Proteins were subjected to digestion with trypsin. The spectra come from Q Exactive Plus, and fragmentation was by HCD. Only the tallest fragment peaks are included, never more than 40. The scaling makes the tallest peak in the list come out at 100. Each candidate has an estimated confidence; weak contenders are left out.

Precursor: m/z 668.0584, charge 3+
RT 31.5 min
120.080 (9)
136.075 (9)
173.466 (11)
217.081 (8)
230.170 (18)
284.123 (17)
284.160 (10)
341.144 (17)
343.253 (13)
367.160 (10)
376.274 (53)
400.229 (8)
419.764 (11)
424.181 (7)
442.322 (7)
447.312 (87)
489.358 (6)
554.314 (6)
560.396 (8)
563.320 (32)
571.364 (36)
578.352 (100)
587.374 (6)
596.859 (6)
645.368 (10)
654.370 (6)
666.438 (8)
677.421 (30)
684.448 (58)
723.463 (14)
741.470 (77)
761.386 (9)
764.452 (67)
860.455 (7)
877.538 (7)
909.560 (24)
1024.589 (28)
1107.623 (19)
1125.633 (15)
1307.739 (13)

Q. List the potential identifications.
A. (tmt)-IVEIGPADTLSVMAK(tmt)
How sure: 0.99
Not ruled out: nothing close

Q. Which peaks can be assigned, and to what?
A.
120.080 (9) [none]
136.075 (9) [none]
173.466 (11) [none]
217.081 (8) [int. DT]
230.170 (18) [cleaved tag]
284.123 (17) [int. PAD]
284.160 (10) [none]
341.144 (17) [int. GPAD]
343.253 (13) [b1]
367.160 (10) [none]
376.274 (53) [y1]
400.229 (8) [none]
419.764 (11) [none]
424.181 (7) [none]
442.322 (7) [b2]
447.312 (87) [y2]
489.358 (6) [none]
554.314 (6) [none]
560.396 (8) [none]
563.320 (32) [none]
571.364 (36) [b3]
578.352 (100) [y3]
587.374 (6) [none]
596.859 (6) [none]
645.368 (10) [none]
654.370 (6) [none]
666.438 (8) [b4-H2O]
677.421 (30) [y4]
684.448 (58) [b4]
723.463 (14) [b5-H2O]
741.470 (77) [b5]
761.386 (9) [none]
764.452 (67) [y5]
860.455 (7) [none]
877.538 (7) [y6]
909.560 (24) [b7]
1024.589 (28) [b8]
1107.623 (19) [b9-H2O]
1125.633 (15) [b9]
1307.739 (13) [b11-H2O]